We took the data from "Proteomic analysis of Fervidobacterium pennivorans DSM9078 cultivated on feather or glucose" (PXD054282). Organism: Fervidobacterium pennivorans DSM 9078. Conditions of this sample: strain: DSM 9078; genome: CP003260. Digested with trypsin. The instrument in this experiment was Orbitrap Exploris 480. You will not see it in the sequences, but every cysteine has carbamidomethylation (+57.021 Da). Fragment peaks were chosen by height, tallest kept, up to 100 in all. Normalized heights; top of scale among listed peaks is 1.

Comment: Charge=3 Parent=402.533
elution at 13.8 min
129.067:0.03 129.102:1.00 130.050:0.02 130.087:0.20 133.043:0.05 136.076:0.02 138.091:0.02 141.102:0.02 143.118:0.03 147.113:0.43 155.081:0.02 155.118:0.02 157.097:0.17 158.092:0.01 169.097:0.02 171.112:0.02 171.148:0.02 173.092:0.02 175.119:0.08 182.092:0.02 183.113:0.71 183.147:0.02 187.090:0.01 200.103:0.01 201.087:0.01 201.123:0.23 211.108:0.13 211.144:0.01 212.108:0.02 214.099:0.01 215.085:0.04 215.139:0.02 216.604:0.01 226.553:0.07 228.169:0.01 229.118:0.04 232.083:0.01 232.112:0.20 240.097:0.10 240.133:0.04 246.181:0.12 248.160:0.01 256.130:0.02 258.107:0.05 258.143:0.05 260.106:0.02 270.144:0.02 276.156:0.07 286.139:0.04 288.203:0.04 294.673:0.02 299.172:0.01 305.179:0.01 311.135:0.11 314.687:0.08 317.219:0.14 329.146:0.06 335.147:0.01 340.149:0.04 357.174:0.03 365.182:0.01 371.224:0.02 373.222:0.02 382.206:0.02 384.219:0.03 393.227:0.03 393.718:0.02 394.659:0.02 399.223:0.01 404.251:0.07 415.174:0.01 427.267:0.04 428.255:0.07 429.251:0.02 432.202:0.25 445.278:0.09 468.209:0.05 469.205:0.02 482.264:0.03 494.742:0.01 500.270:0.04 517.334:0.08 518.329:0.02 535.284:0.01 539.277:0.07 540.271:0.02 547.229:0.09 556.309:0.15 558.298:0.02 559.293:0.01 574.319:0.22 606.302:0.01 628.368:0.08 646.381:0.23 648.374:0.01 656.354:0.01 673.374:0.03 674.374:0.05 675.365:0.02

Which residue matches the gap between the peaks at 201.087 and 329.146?
gap=128.059; residue=glutamine (Q); residue mass=128.059

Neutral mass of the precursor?
By the relation M = (m/z − 1.00728) × 3, M is 1204.577 Da.

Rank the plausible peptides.
AEQNEVMKEK - 99%

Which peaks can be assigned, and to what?
129.102 y1-H2O; 130.087 y1-NH3; 147.113 y1; 173.092 a2; 201.087 b2; 258.143 y2-H2O; 276.156 y2; 311.135 b3-H2O; 329.146 b3; 382.206 y6(2+); 404.251 y3; 494.742 y8-NH3(2+)

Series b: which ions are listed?
b2 and b3.

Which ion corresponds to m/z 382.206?
What appears at m/z 382.206 is y6(2+), namely the last 6 residues (EVMKEK), charge 2+.

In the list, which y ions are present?
y1, y2, y3 and y6.